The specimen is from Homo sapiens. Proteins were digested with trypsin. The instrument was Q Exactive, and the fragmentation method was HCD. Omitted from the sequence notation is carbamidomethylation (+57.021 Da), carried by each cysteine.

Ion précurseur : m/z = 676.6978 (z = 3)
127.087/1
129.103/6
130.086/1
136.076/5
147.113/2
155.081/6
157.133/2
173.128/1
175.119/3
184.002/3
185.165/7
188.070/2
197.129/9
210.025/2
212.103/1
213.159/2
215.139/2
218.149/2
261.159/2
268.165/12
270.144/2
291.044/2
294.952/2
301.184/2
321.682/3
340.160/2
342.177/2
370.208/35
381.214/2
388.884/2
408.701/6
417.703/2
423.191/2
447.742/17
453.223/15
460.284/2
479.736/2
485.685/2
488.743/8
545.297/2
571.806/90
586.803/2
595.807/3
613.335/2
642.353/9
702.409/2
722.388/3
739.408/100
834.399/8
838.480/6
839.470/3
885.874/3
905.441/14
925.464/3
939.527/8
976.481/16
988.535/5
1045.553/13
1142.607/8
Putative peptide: KEM(+15.99)ASLSAAAITVPPSVPSR
Estimated confidence: very likely
Runners-up: none
Calculated monoisotopic mass: 2027.0721 Da
Explained intensity: 54%
Backbone bonds with an ion: 9 of 19
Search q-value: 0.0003
Source protein: Protein diaphanous homolog 1 (DIAPH1, O60610)
Residues: 560-579
Species: Homo sapiens
Peak identities:
175.12,y1
197.13,int VP
215.14,int IT
321.68,y6^2+
342.18,y3-NH3
370.21,y7^2+
381.21,int VPPS
408.70,b8-H2O^2+
417.70,b8^2+
453.22,b9^2+
479.74,b10-H2O^2+
488.74,b10^2+
545.30,y5
586.80,b12-H2O^2+
595.81,b12^2+
642.35,y6
722.39,y7-NH3
739.41,y7
834.40,b8
838.48,y8
905.44,b9
939.53,y9
976.48,b10